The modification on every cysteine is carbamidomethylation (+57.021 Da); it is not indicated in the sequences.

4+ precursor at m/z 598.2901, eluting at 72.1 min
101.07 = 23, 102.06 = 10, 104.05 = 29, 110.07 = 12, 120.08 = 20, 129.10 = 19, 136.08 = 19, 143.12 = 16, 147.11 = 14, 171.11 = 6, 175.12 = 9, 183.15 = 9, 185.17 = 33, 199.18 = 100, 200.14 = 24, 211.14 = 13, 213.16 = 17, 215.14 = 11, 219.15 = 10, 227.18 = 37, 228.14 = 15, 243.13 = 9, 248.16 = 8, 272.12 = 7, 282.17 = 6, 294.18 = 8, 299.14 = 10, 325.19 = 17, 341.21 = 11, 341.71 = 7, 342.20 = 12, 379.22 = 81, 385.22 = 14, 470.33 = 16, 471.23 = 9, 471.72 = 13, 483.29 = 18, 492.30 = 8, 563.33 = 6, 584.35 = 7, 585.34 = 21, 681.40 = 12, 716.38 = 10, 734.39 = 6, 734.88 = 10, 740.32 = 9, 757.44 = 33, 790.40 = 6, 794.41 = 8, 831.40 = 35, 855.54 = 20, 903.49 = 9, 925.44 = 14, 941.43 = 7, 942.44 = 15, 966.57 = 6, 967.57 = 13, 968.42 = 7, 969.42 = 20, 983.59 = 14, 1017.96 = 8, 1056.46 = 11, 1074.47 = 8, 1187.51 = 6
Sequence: LLEGEESRLESGMQN(deam)MSIHTK (90%)
Mods: deamidation on N15 | Formula: C98H164N28O37S2 | Matched intensity: 37% | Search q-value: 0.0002 | Protein: Keratin, type II cytoskeletal 8 (Krt8, P11679) | Position in protein: 400-420 | Species: Mus musculus | Precursor neutral mass: 2389.131 Da | Order taken from the database: G4-Q14, S17-I18
What each peak is:
- y(1), 147.11
- y(2), 248.16
- y(3), 385.22
- y(5), 585.34
- y(6), 716.38
- y(7), 831.40
- y(18)++, 1017.96
- b(2), 227.18
- y(1)-H2O, 129.10
- y(8)-NH3, 942.44
- y(8)-H2O++, 471.23
- y(8)-NH3++, 471.72
- a(2), 199.18
- Q immonium, 101.07
- E immonium, 102.06
- M immonium, 104.05
- H immonium, 110.07

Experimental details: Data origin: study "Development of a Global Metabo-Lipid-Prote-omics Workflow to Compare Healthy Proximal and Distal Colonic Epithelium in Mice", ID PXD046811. The biological source of the sample is Mus musculus. Conditions of this sample: genotype: wild type; health: healthy. The peptides result from digestion with trypsin. Instrument: Q Exactive HF-X; fragmentation: HCD.